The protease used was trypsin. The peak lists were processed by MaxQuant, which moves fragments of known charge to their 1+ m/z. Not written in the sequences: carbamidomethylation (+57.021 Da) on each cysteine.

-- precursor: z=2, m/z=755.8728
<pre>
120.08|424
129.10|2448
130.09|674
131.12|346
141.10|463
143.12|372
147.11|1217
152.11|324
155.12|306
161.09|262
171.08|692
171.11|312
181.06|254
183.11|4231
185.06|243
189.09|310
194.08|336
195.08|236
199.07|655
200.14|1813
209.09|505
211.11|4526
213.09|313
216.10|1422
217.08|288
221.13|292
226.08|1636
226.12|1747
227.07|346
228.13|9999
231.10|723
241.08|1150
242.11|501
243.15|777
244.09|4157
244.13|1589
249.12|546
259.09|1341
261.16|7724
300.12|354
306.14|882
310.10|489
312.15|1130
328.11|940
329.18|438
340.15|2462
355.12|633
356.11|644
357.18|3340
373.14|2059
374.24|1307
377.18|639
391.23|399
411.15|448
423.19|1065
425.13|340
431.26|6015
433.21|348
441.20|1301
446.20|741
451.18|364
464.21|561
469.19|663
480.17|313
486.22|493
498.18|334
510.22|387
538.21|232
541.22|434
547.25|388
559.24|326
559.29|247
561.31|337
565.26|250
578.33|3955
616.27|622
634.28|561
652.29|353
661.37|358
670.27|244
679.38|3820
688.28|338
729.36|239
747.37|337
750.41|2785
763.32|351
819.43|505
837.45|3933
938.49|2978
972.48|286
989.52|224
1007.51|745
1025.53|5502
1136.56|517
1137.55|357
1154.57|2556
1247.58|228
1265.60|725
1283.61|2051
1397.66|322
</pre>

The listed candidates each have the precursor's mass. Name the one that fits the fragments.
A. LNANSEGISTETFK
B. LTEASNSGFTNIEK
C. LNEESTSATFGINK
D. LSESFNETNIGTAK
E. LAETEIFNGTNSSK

C.

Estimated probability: 0.99
Peak labels: 147.11 (y1), 261.16 (y2), 374.24 (y3), 431.26 (y4), 578.33 (y5), 679.38 (y6), 750.41 (y7), 837.45 (y8), 938.49 (y9), 1025.53 (y10), 1154.57 (y11), 1283.61 (y12), 1397.66 (y13), 228.13 (b2), 357.18 (b3), 486.22 (b4), 129.10 (y1-H2O), 130.09 (y1-NH3), 243.15 (y2-H2O), 244.13 (y2-NH3), 561.31 (y5-NH3), 661.37 (y6-H2O), 819.43 (y8-H2O), 1007.51 (y10-H2O), 1136.56 (y11-H2O), 1137.55 (y11-NH3), 1265.60 (y12-H2O), 211.11 (b2-NH3), 340.15 (b3-NH3), 469.19 (b4-NH3), 200.14 (a2), 329.18 (a3), 143.12 (GI-CO internal), 161.09 (ST-CO internal), 171.08 (ST-H2O internal), 171.11 (GI internal), 189.09 (ST internal), 199.07 (ES-H2O internal), 216.10 (NE-CO internal), 217.08 (ES internal), 221.13 (TF-CO internal), 226.08 (NE-H2O internal), 231.10 (EE-CO internal), 241.08 (EE-H2O internal), 244.09 (NE internal), 249.12 (TF internal), 259.09 (EE internal), 306.14 (TFG internal), 355.12 (NEE-H2O internal), 373.14 (NEE internal), 377.18 (ATFG internal), 120.08 (imm F)